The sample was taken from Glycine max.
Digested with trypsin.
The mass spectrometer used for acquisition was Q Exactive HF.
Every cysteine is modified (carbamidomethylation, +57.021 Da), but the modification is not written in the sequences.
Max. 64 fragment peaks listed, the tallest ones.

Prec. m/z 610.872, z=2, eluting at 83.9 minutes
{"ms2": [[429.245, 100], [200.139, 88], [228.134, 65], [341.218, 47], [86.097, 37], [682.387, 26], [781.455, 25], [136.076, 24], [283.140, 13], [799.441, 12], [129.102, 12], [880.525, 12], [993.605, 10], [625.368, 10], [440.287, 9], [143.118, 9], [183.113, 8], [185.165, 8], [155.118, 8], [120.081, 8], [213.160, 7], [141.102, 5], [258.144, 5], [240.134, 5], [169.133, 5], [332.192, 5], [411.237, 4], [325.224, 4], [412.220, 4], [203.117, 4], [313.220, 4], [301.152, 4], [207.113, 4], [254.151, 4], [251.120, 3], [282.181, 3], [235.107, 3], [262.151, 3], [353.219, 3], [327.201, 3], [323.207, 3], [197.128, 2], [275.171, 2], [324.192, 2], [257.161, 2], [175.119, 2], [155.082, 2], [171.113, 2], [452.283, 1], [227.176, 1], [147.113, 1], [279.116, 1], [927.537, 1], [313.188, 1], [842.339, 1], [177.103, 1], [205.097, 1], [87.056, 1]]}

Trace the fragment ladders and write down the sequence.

Precursor m/z = 610.872, charge = 2+, neutral mass = 1219.729 Da.

y series, C-terminal end first, starting from the mass of water plus a proton (19.018):
y1 147.113: +128.095 = K
y2 275.171: +128.058 = Q
y3 332.192: +57.021 = G
y4 429.245: +97.053 = P
y6 625.368: +196.123 = maybe P + V; order not shown
y7 682.387: +57.019 = G
y8 781.455: +99.068 = V
y9 880.525: +99.070 = V
y10 993.605: +113.080 = L/I
What remains between the final y ion and the whole peptide (MH+)? 227.13 = maybe A + R, or L/I + N, or Q + V; order not shown

b ions: N-terminus first, starting mass one proton (1.007):
b2 228.134: +227.127 = maybe A + R, or L/I + N, or Q + V; order not shown
b3 341.218: +113.084 = L/I
b4 440.287: +99.069 = V

These singly charged ions give only part of the sequence: (227.127 Da)LVVG(196.123 Da)PGQK. Leu and Ile weigh the same, so both are written L.

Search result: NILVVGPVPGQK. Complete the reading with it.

- NI: calculated 227.127, observed 227.127
- PV: calculated 196.121, observed 196.123
Total: 1219.729 Da calculated, 1219.729 Da from the precursor.

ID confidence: firm
Assignments: 86.097 -> imm L/I | 87.056 -> a1 | 129.102 -> y1-H2O | 147.113 -> y1 | 155.082 -> internal-GP | 169.133 -> internal-PV-CO | 185.165 -> internal-LV-CO | 197.128 -> internal-PV | 200.139 -> a2 | 213.160 -> internal-LV | 227.176 -> internal-IL | 228.134 -> b2 | 254.151 -> internal-VGP | 257.161 -> y2-H2O | 258.144 -> y2-NH3 | 275.171 -> y2 | 283.140 -> internal-PGQ | 313.188 -> y6^2 | 313.220 -> a3 | 323.207 -> b3-H2O | 324.192 -> b3-NH3 | 332.192 -> y3 | 341.218 -> b3 | 353.219 -> internal-VVGP | 411.237 -> y4-H2O | 412.220 -> y4-NH3 | 429.245 -> y4 | 440.287 -> b4 | 625.368 -> y6 | 682.387 -> y7 | 781.455 -> y8 | 880.525 -> y9 | 993.605 -> y10